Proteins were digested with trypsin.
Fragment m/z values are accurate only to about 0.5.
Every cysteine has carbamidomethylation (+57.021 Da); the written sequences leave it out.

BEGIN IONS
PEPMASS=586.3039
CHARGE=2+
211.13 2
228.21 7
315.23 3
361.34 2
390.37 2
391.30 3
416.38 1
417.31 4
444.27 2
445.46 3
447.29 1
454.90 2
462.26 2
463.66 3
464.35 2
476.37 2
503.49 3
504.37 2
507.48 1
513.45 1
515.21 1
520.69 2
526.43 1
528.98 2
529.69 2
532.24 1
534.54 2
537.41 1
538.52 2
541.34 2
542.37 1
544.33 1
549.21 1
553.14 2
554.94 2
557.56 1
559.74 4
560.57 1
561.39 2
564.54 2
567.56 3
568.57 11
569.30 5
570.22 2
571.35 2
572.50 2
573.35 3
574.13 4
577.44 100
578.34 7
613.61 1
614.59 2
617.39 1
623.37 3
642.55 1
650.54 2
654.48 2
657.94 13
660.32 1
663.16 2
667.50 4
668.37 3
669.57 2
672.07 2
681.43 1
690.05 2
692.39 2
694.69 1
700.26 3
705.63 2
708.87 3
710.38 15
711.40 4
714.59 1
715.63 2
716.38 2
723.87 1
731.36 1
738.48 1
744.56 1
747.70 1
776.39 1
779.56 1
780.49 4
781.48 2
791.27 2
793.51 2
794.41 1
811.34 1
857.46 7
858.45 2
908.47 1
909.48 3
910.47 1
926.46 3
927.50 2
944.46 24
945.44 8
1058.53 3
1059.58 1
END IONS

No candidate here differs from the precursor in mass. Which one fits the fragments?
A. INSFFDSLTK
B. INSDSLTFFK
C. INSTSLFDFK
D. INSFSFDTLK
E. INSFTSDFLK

Which one? D, INSFSFDTLK. Ion matches (b and y): 11 for A, 8 for B, 9 for C, 13 for D and 9 for E.

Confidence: 0.99
Labelled peaks: 228.21: b2, 315.23: b3, 577.44: precursor-18^2, 623.37: y5, 710.38: y6, 711.40: y6 isotope, 857.46: y7, 858.45: y7 isotope, 926.46: y8-18, 944.46: y8, 945.44: y8 isotope, 1058.53: y9, 1059.58: y9 isotope